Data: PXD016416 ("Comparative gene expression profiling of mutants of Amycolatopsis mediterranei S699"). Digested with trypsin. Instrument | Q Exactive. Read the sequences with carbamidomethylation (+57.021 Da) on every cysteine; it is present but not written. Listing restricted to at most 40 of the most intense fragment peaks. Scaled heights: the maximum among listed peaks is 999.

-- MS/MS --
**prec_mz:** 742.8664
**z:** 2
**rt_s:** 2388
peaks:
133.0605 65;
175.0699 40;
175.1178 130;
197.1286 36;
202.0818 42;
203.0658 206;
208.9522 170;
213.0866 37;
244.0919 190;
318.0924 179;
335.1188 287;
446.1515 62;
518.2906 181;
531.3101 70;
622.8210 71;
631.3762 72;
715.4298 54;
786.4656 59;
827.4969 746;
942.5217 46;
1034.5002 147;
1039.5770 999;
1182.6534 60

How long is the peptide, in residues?
A total of 13 residues.

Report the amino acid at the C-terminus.
Arginine (R)

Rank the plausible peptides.
SDDQPDPVITLER
Confidence in the match: almost certain

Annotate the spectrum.
1039.5770 = y9; 827.4969 = y7; 203.0658 = b2; 244.0919 = internal DQ; 518.2906 = y4; 318.0924 = b3; 175.1178 = y1; 631.3762 = y5; 446.1515 = b4; 942.5217 = y8; 175.0699 = a2; 213.0866 = internal PD; 197.1286 = internal PV

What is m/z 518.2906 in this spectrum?
You are looking at y4 at m/z 518.2906, which corresponds to the last 4 residues (TLER), charge 1+.

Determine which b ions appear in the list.
b2, b3 and b4.

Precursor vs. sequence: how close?
Computed m/z 742.8650, giving +1.9 ppm error.